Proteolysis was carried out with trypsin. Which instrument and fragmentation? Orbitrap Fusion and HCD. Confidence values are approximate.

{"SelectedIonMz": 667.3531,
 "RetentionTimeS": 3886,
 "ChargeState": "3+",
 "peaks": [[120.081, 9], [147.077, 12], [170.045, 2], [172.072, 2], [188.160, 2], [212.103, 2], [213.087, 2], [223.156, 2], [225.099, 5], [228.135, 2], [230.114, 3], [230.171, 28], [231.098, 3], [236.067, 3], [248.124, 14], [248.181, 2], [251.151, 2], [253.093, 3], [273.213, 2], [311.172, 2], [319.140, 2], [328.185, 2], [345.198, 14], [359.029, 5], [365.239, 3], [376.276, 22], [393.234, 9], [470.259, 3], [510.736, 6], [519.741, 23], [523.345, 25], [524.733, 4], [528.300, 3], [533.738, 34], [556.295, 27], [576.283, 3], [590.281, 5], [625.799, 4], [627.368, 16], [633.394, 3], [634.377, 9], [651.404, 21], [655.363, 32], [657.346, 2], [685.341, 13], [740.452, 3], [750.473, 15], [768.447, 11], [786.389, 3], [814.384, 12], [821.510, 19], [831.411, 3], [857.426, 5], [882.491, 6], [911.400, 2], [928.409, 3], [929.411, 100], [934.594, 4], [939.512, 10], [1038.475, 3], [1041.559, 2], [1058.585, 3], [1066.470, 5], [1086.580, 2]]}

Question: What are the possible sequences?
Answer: [+229.1629]-YYEEDHLAVQFK[+229.1629]
Reliability: very high

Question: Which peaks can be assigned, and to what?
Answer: 376.276 y1+, 523.345 y2+, 651.404 y3+, 750.473 y4+, 821.510 y5+, 934.594 y6+, 393.234 b1+, 556.295 b2+, 685.341 b3+, 814.384 b4+, 929.411 b5+, 1066.470 b6+, 533.738 b6++, 590.281 b7++, 625.799 b8++, 633.394 y3-H2O+, 634.377 y3-NH3+, 911.400 b5-H2O+, 524.733 b6-H2O++, 365.239 a1+, 528.300 a2+, 657.346 a3+, 786.389 a4+, 1038.475 a6+, 223.156 internal HL-CO, 225.099 internal DH-CO, 228.135 internal VQ, 251.151 internal HL, 253.093 internal DH, 120.081 immonium F, 230.171 whole tag

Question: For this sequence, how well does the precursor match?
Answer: Theory gives m/z 667.3558; the error is then -4.1 ppm.

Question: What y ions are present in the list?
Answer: y1, y2, y3, y4, y5 and y6.